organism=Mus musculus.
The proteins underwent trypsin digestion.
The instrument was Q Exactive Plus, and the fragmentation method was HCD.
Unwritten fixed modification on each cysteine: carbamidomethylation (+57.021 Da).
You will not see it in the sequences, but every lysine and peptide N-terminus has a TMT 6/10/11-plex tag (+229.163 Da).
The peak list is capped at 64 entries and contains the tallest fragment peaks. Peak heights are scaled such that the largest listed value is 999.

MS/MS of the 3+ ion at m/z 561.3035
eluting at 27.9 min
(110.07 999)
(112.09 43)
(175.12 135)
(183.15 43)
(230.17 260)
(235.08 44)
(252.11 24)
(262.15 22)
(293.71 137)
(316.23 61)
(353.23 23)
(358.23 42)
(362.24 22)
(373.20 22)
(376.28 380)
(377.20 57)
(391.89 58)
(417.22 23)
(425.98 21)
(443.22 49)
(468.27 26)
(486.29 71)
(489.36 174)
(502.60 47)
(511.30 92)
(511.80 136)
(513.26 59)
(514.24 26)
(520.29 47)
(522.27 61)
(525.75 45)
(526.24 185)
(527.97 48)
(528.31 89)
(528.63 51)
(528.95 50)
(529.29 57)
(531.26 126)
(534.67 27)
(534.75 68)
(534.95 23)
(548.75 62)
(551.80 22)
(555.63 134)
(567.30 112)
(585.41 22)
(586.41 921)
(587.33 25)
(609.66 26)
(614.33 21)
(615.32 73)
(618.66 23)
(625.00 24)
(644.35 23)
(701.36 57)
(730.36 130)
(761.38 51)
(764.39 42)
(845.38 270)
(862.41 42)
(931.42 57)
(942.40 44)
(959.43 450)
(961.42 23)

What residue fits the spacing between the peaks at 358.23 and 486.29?
The separation is 128.06, consistent with glutamine (Q) at residue mass 128.06.

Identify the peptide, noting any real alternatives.
GAQEDDNHPLK
Probability: 99%

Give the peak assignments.
376.28 y1
489.36 y2
586.41 y3
293.71 y3++
362.24 y4++
358.23 b2
486.29 b3
730.36 b5
845.38 b6
959.43 b7
548.75 b8++
942.40 b7-NH3
555.63 precursor-NH3+++
252.11 internal NH
110.07 imm(H)
230.17 cleaved tag

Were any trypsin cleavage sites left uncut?
Zero.

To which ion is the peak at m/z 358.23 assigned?
The m/z 358.23 peak is b2, meaning the first 2 residues (GA), charge 1+.

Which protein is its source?
Cytochrome P450 2C54 (Cyp2c54, Q6XVG2), residues 271 to 281.